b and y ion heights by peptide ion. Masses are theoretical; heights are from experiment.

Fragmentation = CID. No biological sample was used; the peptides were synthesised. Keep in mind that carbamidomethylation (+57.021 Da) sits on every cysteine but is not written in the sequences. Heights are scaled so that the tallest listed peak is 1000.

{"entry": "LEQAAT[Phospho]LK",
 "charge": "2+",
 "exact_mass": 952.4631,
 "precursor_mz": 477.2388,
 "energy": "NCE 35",
 "x": [694.28,243.13,711.34,583.29,441.21,371.19,442.23,513.27,512.25,356.18,260.20,420.70,840.39,147.11,807.36],
 "int": [1000,750,540,480,310,260,220,220,210,190,100,70,70,30,30],
 "ann": ["b_6","b_2","y_6","y_5","y_3","b_3","b_4","b_5","y_4","y_6^2+","y_2","y_7^2+","y_7","y_1","b_7"]}

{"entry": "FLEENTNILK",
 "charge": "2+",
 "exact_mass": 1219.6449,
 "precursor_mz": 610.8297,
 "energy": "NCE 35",
 "x": [960.50,961.46,831.46,261.16,702.41,588.37,260.20,390.20,487.32,537.30,1074.55,480.75,519.24,373.28,1073.58,734.34,633.29],
 "int": [1000,400,360,330,180,110,100,100,90,90,80,70,60,40,40,30,20],
 "ann": ["y_8","b_8","y_7","b_2","y_6","y_5","y_2","b_3","y_4","y_9^2+","b_9","y_8^2+","b_4","y_3","y_9","b_6","b_5"]}

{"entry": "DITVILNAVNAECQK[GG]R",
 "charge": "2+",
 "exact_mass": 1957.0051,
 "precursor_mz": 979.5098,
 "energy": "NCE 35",
 "x": [1019.47,1303.62,1118.54,1189.57,1416.70,905.43,705.35,834.39,840.48,542.32,1529.79,1124.63,429.23,865.45,922.00,939.55,545.32,708.85,765.40,814.93,655.40,1783.90,417.26,1253.67,330.17,595.29,652.31,769.45,1053.59,1413.70,1541.76,1628.85],
 "int": [1000,780,620,480,480,450,430,380,350,200,190,180,160,150,120,120,100,100,100,100,80,70,60,50,40,40,30,30,20,10,10,10],
 "ann": ["y_7","y_10","y_8","y_9","y_11","y_6","y_4","y_5","b_8","b_5","y_12","b_11","b_4","y_14^2+","y_15^2+","b_9","y_3","y_11^2+","y_12^2+","y_13^2+","b_6","b_15","y_2","b_12","b_3","y_9^2+","y_10^2+","b_7","b_10","b_13","b_14","y_13"]}

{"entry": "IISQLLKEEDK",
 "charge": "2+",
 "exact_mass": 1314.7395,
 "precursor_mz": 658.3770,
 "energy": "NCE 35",
 "x": [545.29,1089.58,648.32,1054.61,761.40,601.83,1169.64,874.49,520.22,262.14,555.35,925.57,227.18,442.27,1002.55,501.78,527.81,668.43,391.18,796.53,314.21,585.32,1202.66],
 "int": [1000,670,400,370,290,260,250,210,190,150,120,110,90,80,80,70,70,60,50,40,30,20,20],
 "ann": ["y_9^2+","y_9","y_5","b_9","y_6","y_10^2+","b_10","y_7","y_4","y_2","b_5","b_8","b_2","b_4","y_8","y_8^2+","b_9^2+","b_6","y_3","b_7","b_3","b_10^2+","y_10"]}

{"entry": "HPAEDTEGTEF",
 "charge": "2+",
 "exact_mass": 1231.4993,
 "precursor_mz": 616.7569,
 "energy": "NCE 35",
 "x": [534.22,1067.43,938.39,780.32,469.70,295.13,837.34,435.20,453.20,651.27,582.24,550.23,235.12,396.18],
 "int": [1000,553,511,255,192,128,128,85,85,85,64,43,21,21],
 "ann": ["b_10^2+","b_10","b_9","b_7","b_9^2+","y_2","b_8","b_4","y_4","b_6","y_5","b_5","b_2","y_3"]}

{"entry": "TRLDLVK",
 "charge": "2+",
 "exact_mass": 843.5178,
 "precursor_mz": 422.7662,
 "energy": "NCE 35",
 "x": [698.42,486.27,359.27,599.35,147.11,246.18,587.38,258.16,474.29],
 "int": [1000,600,400,370,250,60,50,10,10],
 "ann": ["b_6","b_4","y_3","b_5","y_1","y_2","y_5","b_2","y_4"]}

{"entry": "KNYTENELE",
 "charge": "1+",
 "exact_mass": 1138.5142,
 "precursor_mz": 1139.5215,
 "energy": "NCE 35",
 "x": [992.47,879.38,636.30,750.34,734.32,897.38,1011.43,507.26,406.21,633.27],
 "int": [1000,410,140,130,100,90,90,40,20,20],
 "ann": ["b_8","b_7","b_5","b_6","y_6","y_7","y_8","b_4","b_3","y_5"]}

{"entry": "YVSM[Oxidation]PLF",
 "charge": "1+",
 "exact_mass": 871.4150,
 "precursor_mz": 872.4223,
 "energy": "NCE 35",
 "x": [707.34,497.21,376.22,610.29,523.26,709.36,350.17,594.26,263.14],
 "int": [1000,990,760,430,190,90,70,70,30],
 "ann": ["b_6","b_4","y_3","y_5","y_4","y_6","b_3","b_5","b_2"]}

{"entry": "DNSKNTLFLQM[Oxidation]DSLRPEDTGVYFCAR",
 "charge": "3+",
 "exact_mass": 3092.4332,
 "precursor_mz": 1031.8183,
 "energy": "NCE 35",
 "x": [835.90,1161.04,973.46,1161.59,1087.50,1088.48,1061.00,1217.53,735.84,1314.58,890.44,966.93,1424.65,893.41,1423.65,920.45,1003.49,1389.17,559.25,755.85,773.38,1308.63,660.29,716.32,792.39,872.41],
 "int": [1000,929,786,536,500,428,357,357,214,214,179,179,179,143,143,107,107,107,71,71,71,71,36,36,36,36],
 "ann": ["y_14^2+","y_19^2+","y_8","b_10","y_18^2+","y_9","b_18^2+","y_10","y_12^2+","y_11","b_15^2+","y_16^2+","b_24^2+","y_15^2+","b_12","b_8","b_17^2+","y_23^2+","b_5","b_13^2+","b_7","b_11","b_6","y_5","y_13^2+","y_7"]}

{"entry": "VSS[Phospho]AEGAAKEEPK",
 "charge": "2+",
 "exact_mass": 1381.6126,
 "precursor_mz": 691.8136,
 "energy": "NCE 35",
 "x": [515.26,829.44,244.17,1139.46,1029.52,598.76,701.38,630.35,502.25,958.48,618.76,642.28,373.21,772.42,415.22,1010.42,554.19,354.11,479.75,881.38,570.23,753.28,351.20,386.71,425.14,505.71,611.21,1196.52],
 "int": [1000,1000,860,850,600,590,340,310,280,280,230,220,160,160,150,130,90,70,50,50,30,30,20,20,20,20,20,20],
 "ann": ["y_10^2+","y_8","y_2","b_11","y_10","y_11^2+","y_6","y_5","y_4","y_9","b_12^2+","y_12^2+","y_3","y_7","y_8^2+","b_10","b_5","b_3","y_9^2+","b_9","b_11^2+","b_8","y_6^2+","y_7^2+","b_4","b_10^2+","b_6","y_11"]}

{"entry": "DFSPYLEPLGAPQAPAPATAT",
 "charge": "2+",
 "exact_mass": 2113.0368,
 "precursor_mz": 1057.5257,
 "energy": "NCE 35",
 "x": [1262.67,924.48,1190.57,852.38,1391.72,723.33,1654.81,1486.72,628.33,460.24,995.52,1119.54,699.37,1415.68,1062.51,1504.80,610.25,1822.90,827.43],
 "int": [1000,920,860,630,320,180,150,130,110,90,80,80,70,70,50,50,40,30,20],
 "ann": ["y_14","y_10","b_11","b_7","y_15","b_6","b_16","b_14","y_7","y_5","y_11","b_10","y_8","b_13","b_9","y_16","b_5","b_18","y_9"]}

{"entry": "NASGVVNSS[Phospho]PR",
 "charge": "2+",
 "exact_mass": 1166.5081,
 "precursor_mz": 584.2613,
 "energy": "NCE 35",
 "x": [739.31,429.21,640.25,527.24,982.44,526.20,491.72,895.40,528.28,272.17,439.17,896.35,186.09,729.35,838.38,642.32,273.12,330.14,175.12,370.16,419.69],
 "int": [1000,530,490,470,470,440,420,420,350,230,190,190,150,120,100,80,70,40,20,20,20],
 "ann": ["y_6","b_5","y_5","y_10^2+","y_9","y_4","y_9^2+","y_8","b_6","y_2","y_3","b_9","b_2","b_8","y_7","b_7","b_3","b_4","y_1","y_6^2+","y_7^2+"]}

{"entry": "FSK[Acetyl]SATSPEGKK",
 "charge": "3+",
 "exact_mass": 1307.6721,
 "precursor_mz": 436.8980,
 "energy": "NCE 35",
 "x": [424.71,537.79,558.32,279.67,581.31,581.79,323.18,452.74,645.36,332.23,235.11,461.27,563.28,409.22,664.33,373.71,405.21,751.36,489.23,746.40,147.11,492.25,376.18],
 "int": [1000,920,820,630,520,380,320,270,200,150,120,110,80,70,70,60,60,50,40,40,30,30,10],
 "ann": ["b_8^2+","y_10^2+","y_5","y_5^2+","y_11^2+","b_11^2+","y_6^2+","y_9^2+","y_6","y_3","b_2","y_4","b_5","y_8^2+","b_6","y_7^2+","b_3","b_7","b_9^2+","y_7","y_1","b_4","b_7^2+"]}